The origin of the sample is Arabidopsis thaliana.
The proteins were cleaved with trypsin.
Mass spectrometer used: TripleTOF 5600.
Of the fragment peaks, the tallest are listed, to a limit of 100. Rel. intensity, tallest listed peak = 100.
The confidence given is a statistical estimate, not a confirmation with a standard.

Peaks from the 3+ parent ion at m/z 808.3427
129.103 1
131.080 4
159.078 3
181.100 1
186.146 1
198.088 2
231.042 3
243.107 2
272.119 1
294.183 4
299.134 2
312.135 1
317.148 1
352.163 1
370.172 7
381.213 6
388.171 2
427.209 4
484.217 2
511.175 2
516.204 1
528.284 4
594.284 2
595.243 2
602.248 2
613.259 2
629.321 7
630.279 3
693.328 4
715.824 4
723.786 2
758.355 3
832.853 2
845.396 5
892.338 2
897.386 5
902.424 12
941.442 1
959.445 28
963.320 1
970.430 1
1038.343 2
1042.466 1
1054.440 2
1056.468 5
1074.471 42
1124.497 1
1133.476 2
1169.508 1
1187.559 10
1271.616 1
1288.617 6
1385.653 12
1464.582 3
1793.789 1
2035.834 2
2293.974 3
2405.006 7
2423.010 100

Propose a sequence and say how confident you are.
GTGTANQC[Glutathione]PTIDGGSETFSFK
Probability correct: 0.90

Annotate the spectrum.
precursor+ at 2423.01; y10+ at 1074.47; y9+ at 959.45; y8+ at 902.42; y13+ at 1385.65; y11+ at 1187.56; b5-H2O+ at 370.17; y5+ at 629.32; y12+ at 1288.62; y3+ at 381.21; y7+ at 845.40; y10-H2O+ at 1056.47; y14++ at 897.39; a2+ at 131.08; y2+ at 294.18; y13++ at 693.33; y4+ at 528.28; b12+ at 1464.58; b2+ at 159.08; b7+ at 630.28; b7-NH3+ at 613.26; b8+ at 1038.34; b4-H2O+ at 299.13; y16+ at 2035.83; b3-H2O+ at 198.09; internal-NQ at 243.11; b6-H2O+ at 484.22; y11++ at 594.28; b4+ at 317.15; y9-H2O+ at 941.44; y1-H2O+ at 129.10

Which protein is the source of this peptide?
Oxygen-evolving enhancer protein 1-1, chloroplastic (PSBO1, P23321), residues 107 to 127; it is shared, with other genes numbering 5.

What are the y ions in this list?
y2, y3, y4, y5, y7, y8, y9, y10, y11, y12, y13, y14 and y16.

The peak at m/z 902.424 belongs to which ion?
The ion y8+ accounts for m/z 902.424: the last 8 residues (GSETFSFK), charge 1+.